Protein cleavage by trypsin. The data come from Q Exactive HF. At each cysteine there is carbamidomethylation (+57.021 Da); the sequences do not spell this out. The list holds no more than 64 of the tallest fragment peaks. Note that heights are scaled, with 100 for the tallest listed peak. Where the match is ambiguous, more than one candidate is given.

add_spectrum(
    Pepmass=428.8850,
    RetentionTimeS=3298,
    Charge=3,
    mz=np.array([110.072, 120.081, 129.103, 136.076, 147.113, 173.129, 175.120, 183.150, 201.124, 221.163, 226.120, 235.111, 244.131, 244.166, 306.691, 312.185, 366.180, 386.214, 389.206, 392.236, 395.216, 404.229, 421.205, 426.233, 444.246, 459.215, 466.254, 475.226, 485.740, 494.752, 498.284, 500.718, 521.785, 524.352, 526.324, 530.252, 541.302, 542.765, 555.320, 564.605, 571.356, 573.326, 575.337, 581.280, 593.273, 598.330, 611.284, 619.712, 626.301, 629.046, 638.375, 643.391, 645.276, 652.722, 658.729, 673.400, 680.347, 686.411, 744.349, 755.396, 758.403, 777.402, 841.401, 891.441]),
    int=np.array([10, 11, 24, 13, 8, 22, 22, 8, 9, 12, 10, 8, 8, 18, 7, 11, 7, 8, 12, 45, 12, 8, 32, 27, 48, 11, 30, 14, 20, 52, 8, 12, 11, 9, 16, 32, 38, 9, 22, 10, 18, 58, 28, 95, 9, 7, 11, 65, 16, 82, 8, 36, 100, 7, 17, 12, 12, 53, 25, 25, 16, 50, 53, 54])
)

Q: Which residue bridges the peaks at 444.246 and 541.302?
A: gap=97.056; residue=proline (P); residue mass=97.053

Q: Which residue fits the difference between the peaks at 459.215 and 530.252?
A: The two peaks differ by 71.037; this matches alanine (A), residue mass 71.037.

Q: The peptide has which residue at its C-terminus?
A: Arginine, written R.

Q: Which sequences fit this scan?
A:
- SLKDPVDAM(ox)HR [99%]

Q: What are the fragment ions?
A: 110.072 immonium H; 173.129 a2; 175.120 y1; 201.124 b2; 389.206 y7-CH4SO²⁺; 395.216 y3-CH4SO; 421.205 y7²⁺; 426.233 b4-H2O; 444.246 b4; 459.215 y3; 466.254 y4-CH4SO; 530.252 y4; 541.302 b5; 542.765 y9²⁺; 581.280 y5-CH4SO; 645.276 y5; 680.347 y6-CH4SO; 744.349 y6; 755.396 b7; 777.402 y7-CH4SO; 841.401 y7

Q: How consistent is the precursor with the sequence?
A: Against the calculated m/z of 428.8837, the error is +3.1 ppm.

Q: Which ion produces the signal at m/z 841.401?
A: m/z 841.401 is identified as y7, representing the last 7 residues (PVDAMHR), charge 1+.

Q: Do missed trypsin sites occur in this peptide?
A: The chain stayed uncut after K3, which makes 1.

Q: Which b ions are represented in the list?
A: b2, b4, b5 and b7.